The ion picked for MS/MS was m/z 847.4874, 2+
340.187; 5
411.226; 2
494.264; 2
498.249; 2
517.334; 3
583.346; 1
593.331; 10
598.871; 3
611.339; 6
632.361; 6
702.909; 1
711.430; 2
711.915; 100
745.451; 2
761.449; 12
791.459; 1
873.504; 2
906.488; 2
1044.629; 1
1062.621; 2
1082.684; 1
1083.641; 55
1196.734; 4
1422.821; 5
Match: ATVPEIPIQIN[Deamidated]SGLLK
Assignment confidence: firm, 99%
Other possibilities: none
Mods: deamidation on N11 | Formula: C77H132N18O24 | Calculated mass: 1692.9662 Da | Bonds covered: 8 of 15 | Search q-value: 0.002 | From protein: Serine-repeat antigen protein 6 (SERA6, Q9TY96) | Taxon: Plasmodium falciparum | Observed mass: 1692.960 Da
Fragment matches:
340.187; 5 internal-PEI
411.226; 2 ?
494.264; 2 ?
498.249; 2 ?
517.334; 3 y5
583.346; 1 a6
593.331; 10 b6-H2O
598.871; 3 y11²⁺
611.339; 6 b6
632.361; 6 y6
702.909; 1 y13-H2O²⁺
711.430; 2 ?
711.915; 100 y13²⁺
745.451; 2 y7
761.449; 12 y14²⁺
791.459; 1 ?
873.504; 2 y8
906.488; 2 ?
1044.629; 1 ?
1062.621; 2 b10
1082.684; 1 ?
1083.641; 55 y10
1196.734; 4 y11
1422.821; 5 y13

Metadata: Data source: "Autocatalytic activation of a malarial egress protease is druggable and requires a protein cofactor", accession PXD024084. Source organism: Plasmodium falciparum 3D7. Sample conditions: material: schizonts (in human erythrocytes); extract: anti-HA immunoprecipitate, SDS-PAGE gel band; fraction: gel band B. Proteins were cut into peptides with trypsin. Precursors were fragmented using CID; instrument: Orbitrap Fusion Lumos.